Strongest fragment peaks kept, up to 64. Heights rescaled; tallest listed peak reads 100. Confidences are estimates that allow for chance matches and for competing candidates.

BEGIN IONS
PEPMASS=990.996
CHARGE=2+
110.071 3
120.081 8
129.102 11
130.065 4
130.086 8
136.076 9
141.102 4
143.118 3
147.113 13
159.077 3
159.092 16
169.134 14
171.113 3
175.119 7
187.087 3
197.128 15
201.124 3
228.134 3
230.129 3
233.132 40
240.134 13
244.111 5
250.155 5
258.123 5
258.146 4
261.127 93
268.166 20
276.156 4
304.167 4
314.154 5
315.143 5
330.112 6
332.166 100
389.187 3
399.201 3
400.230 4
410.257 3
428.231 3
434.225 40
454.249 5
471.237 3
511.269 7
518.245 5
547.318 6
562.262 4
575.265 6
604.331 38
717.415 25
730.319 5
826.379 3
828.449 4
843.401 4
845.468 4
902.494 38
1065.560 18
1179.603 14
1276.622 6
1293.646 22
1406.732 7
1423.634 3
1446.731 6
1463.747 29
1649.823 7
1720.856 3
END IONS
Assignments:
y1 +K	147.11
y2 +E	276.16
y4 +TG	434.23
y6 +GI	604.33
y7 +L	717.42
y8 +Q	845.47
y9 +G	902.49
y10 +Y	1065.56
y11 +N	1179.60
y12 +N	1293.65
y13 +L	1406.73
y14 +G	1463.75
y15 +W	1649.82
y16 +A	1720.86
b2 +M(+15.99)L	261.13
b3 +A	332.17
b4 +W	518.25
b5 +G	575.27
y1-18	129.10
y1-17	130.09
y2-18	258.15
y8-17	828.45
y12-17	1276.62
y14-17	1446.73
b2-64	197.13
b3-64	268.17
b3-18	314.15
b4-64	454.25
b5-64	511.27
a2	233.13
a3	304.17
int. GL-28	143.12
int. TG	159.08
int. GL	171.11
int. LN	228.13
int. AW-28	230.13
int. AW	258.12
int. AWG	315.14
int. GLNN	399.20
int. LAWG	428.23
int. WGLN	471.24
imm Y	136.08
imm W	159.09
Call: M(+15.99)LAWGLNNYGQLGITGEK
How sure: 0.99
Molecular formula: C88H137N23O27S
Theoretical neutral mass: 1979.9775 Da
Backbone bonds with an ion: 14 of 17
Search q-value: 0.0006

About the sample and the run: Organisms in this study: Spodoptera frugiperda and Trichoplusia ni. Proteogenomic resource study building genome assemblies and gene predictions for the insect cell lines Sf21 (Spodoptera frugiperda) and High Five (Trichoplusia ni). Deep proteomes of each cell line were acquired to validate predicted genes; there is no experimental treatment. Experimental condition: strain: Sf21; material: cells; extract: tryptic peptides, high pH reversed-phase prefractionated; method: MaxQuant Andromeda peak list, HCD FTMS. Protease used: trypsin. These are deconvoluted peaks, so an ion of higher charge, the precursor included, can appear at its 1+ m/z.